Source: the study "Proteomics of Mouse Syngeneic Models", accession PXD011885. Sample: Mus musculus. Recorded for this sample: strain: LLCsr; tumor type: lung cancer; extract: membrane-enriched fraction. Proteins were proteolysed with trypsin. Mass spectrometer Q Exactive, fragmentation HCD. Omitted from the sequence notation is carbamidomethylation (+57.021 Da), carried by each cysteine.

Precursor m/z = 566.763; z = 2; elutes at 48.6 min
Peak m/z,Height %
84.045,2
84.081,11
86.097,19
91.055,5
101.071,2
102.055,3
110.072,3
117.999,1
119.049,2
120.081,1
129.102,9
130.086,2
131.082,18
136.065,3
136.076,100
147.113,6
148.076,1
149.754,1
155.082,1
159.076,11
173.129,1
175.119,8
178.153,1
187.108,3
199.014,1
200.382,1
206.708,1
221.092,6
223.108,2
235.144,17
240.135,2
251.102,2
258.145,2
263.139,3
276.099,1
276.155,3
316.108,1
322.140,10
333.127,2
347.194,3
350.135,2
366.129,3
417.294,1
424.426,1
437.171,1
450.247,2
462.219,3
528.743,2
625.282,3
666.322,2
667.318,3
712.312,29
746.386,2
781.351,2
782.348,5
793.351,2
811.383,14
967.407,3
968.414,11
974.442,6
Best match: SAYVSYDAEK (confidence 99%)
PTMs: none; Elemental formula: C50H73N11O19; Share of listed intensity explained: 72%
Assignments: 136.08 Imm-Y | 712.31 y6 | 131.08 a2 | 235.14 internal YV-CO | 811.38 y7 | 159.08 b2 | 84.08 Imm-K-NH3 | 322.14 b3 | 129.10 y1-H2O | 147.11 y1 | 974.44 y8 | 625.28 y5 | 102.06 Imm-E | 347.19 y3 | 187.11 internal VS | 462.22 y4 | 276.16 y2 | 366.13 internal SYD | 263.14 internal YV | 130.09 y1-NH3 | 84.05 Imm-E-H2O | 258.15 y2-H2O | 223.11 internal SY-CO | 251.10 internal SY
Probable co-eluting peptide: YGEDSEQFR (2+, m/z 565.74): 175.12 y1 | 221.09 b2 | 350.14 b3 | 450.25 y3 | 666.32 y5 | 781.35 y6 | 967.41 y8